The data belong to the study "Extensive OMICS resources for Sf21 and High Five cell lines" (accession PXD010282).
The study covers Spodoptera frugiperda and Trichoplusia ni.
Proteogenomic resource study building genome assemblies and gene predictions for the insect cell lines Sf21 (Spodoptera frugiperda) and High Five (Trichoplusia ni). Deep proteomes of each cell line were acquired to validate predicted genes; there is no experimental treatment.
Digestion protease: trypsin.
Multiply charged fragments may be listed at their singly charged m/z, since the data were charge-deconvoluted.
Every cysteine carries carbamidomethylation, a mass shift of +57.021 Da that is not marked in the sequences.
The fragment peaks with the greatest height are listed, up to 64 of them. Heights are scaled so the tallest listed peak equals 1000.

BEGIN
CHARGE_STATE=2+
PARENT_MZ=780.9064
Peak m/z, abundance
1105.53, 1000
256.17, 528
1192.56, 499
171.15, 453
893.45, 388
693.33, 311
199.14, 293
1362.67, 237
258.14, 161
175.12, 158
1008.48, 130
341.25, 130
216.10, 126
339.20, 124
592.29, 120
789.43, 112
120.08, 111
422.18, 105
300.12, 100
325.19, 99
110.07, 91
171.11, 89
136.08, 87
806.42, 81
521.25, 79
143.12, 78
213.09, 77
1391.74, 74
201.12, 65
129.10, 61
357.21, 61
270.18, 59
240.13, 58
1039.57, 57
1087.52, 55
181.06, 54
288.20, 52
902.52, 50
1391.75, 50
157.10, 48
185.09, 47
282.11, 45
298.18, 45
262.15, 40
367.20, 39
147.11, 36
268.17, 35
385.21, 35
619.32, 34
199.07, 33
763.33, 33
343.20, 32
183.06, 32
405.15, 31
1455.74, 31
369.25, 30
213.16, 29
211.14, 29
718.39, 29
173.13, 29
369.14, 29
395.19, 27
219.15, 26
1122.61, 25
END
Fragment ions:
ion	m/z
y1	175.12
y2	262.15
y3	422.18
y4	521.25
y5	592.29
y6	693.33
y7	806.42
y8	893.45
y9	1008.48
y10	1105.53
y11	1192.56
y13	1362.67
b2	199.14
b3	256.17
b4	369.25
y3-NH3	405.15
y10-H2O	1087.52
a2	171.15
a4	341.25
int(VG-CO)	129.10
int(GL-CO)	143.12
int(VG)	157.10
int(GL)	171.11
int(LS-CO)	173.13
int(SP)	185.09
int(LS)	201.12
int(PD)	213.09
int(GLS-H2O)	240.13
int(GLS)	258.14
int(VGL)	270.18
int(SPD-H2O)	282.11
int(LSP)	298.18
int(SPD)	300.12
int(VGLS)	357.21
Interpretation: VVGLSPDSITAVCSR
Conf.: high, 99%
Elemental formula: C65H113N19O23S; Calculated monoisotopic mass: 1559.7977 Da; Error: +0.3 ppm; Cleavages seen: 13 of 14; Measured neutral mass: 1559.798 Da; Order not fixed by the main ion series: none